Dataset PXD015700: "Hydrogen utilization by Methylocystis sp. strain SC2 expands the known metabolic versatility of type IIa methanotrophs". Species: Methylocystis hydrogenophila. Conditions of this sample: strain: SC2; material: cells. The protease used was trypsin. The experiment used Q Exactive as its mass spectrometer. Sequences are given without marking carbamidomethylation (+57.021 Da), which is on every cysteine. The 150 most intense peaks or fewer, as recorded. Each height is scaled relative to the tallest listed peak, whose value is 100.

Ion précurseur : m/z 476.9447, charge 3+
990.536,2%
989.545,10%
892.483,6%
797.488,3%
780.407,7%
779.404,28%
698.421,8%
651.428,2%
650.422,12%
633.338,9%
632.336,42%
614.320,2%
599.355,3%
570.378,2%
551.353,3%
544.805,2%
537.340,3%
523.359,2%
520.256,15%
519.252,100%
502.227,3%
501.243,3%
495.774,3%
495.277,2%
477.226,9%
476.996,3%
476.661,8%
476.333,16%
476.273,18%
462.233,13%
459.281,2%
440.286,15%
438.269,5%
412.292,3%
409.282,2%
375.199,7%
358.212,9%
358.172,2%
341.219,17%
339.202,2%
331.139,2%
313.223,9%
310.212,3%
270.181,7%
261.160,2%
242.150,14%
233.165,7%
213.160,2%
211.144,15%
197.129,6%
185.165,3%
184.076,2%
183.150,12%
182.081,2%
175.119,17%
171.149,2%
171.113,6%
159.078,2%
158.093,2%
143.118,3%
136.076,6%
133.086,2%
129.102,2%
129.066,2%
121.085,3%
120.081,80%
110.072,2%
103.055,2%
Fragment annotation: y1 175.12, y3 375.20, y4 462.23, y5 519.25, y6 632.34, y7 779.40, y8 892.48, y9 989.55, y9^2+ 495.28, y10^2+ 544.81, b2 129.07, b3 242.15, b4 341.22, b5 440.29, b6 537.34, b7 650.42, b8 797.49, y1-NH3 158.09, y3-NH3 358.17, y5-H2O 501.24, y5-NH3 502.23, y6-H2O 614.32, a4 313.22, a5 412.29, GL-CO internal 143.12, SA internal 159.08, GL internal 171.11, PL-CO internal 183.15, LV-CO internal 185.17, VP internal 197.13, PL internal 211.14, LV internal 213.16, LF-CO internal 233.17, LF internal 261.16, GLV internal 270.18, VPL internal 310.21, PLF internal 358.21, LVVP internal 409.28, Imm-F 120.08, Imm-F isotope 121.09, y5 isotope 520.26, y6 isotope 633.34, b7 isotope 651.43, y7 isotope 780.41
Candidate: AGLVVPLFIGSAER
Certainty: 0.99
Could also be: none close
Modifications: none | Monoisotopic mass: 1427.8136 Da | Error: -1.0 ppm | Explained intensity: 82% | Bond coverage: 11 of 13